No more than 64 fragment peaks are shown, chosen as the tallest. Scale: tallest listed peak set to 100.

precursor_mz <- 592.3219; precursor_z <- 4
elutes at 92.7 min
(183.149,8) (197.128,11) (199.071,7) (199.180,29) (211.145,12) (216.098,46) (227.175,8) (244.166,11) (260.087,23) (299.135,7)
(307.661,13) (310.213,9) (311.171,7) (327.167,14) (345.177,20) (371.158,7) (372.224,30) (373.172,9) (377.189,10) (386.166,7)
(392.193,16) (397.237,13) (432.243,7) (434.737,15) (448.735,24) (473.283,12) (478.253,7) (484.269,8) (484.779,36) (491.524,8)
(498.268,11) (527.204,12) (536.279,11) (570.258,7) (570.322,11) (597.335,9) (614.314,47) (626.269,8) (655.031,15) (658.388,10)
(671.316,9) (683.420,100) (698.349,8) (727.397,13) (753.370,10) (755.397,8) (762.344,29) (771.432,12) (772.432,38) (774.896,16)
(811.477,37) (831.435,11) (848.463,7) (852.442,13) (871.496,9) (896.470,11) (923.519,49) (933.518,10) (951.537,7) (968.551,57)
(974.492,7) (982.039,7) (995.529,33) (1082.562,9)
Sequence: TNTSPGLYGTHGLVPVNGTKPAGK
Conf.: 90%
Modifications: none | Formula: C104H168N30O33 | Mass error: +8.2 ppm | Backbone bonds with an ion: 9 of 23 | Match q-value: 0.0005 | Protein: Uncharacterized protein (CT0080, Q8KG88)
Labelled peaks:
(183.149,8)[?] (197.128,11)[?] (199.071,7)[b2-NH3] (199.180,29)[?] (211.145,12)[?] (216.098,46)[b2] (227.175,8)[?] (244.166,11)[?] (260.087,23)[?] (299.135,7)[b3-H2O]
(307.661,13)[?] (310.213,9)[int LVP] (311.171,7)[int PVN] (327.167,14)[?] (345.177,20)[?] (371.158,7)[?] (372.224,30)[y4] (373.172,9)[?] (377.189,10)[?] (386.166,7)[b4-H2O]
(392.193,16)[?] (397.237,13)[?] (432.243,7)[?] (434.737,15)[?] (448.735,24)[?] (473.283,12)[?] (478.253,7)[?] (484.269,8)[?] (484.779,36)[y10^2] (491.524,8)[?]
(498.268,11)[?] (527.204,12)[?] (536.279,11)[?] (570.258,7)[?] (570.322,11)[?] (597.335,9)[int PVNGTK] (614.314,47)[?] (626.269,8)[?] (655.031,15)[y20^3] (658.388,10)[y7]
(671.316,9)[?] (683.420,100)[?] (698.349,8)[?] (727.397,13)[?] (753.370,10)[?] (755.397,8)[?] (762.344,29)[?] (771.432,12)[?] (772.432,38)[y8] (774.896,16)[?]
(811.477,37)[?] (831.435,11)[?] (848.463,7)[y17^2] (852.442,13)[?] (871.496,9)[y9] (896.470,11)[?] (923.519,49)[?] (933.518,10)[y19^2] (951.537,7)[?] (968.551,57)[y10]
(974.492,7)[?] (982.039,7)[y20^2] (995.529,33)[?] (1082.562,9)[?]

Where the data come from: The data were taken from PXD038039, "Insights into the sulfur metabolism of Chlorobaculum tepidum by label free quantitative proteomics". Sample organism: Chlorobaculum tepidum TLS. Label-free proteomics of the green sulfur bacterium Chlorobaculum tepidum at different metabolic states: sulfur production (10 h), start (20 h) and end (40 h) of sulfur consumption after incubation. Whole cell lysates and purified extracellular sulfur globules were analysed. Experimental condition: material: whole cell lysate; time: 20 hours post incubation. Protein cleavage by trypsin. Fragmentation technique: HCD.